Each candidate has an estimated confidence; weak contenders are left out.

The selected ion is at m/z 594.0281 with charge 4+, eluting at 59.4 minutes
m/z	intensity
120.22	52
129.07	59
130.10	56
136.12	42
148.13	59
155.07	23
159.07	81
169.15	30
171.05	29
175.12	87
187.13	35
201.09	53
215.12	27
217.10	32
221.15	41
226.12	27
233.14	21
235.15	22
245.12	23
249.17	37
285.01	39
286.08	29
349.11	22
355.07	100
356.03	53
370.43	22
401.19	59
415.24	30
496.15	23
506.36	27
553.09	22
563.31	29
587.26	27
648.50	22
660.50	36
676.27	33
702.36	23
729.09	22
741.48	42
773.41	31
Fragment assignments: y1 +R at 175.12; y3 +PE at 401.19; y4 +W at 587.26; b4 at 506.36; b5 +G at 563.31; b6 +L at 676.27; a1 at 129.07; immonium W at 159.07
Hits:
  RHPDGLVWGHGWDESGWPER | 0.90
Intensity explained: 26%
Bonds covered: 6 of 19
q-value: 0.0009
Species: Mycolicibacterium smegmatis
Measured neutral mass: 2372.083 Da
Order not fixed by the main ion series: R1-D4, V7-G16, P18-E19

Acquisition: Derived from Mycolicibacterium smegmatis. Whole-cell proteomics of Mycobacterium smegmatis wild type and a nagA deletion mutant grown in 7H9 medium to mid-exponential phase. The study asks how loss of the GlcNAc-6-P deacetylase NagA changes cell wall related protein abundance. Conditions of this sample: material: whole cells; medium: Middlebrook 7H9; time: mid-exponential phase (OD600 0.8); genotype: wild type. Proteolytic enzyme: trypsin. The mass spectrometer was Orbitrap Fusion. Fragments were measured at unit resolution, so match them within 0.5 m/z.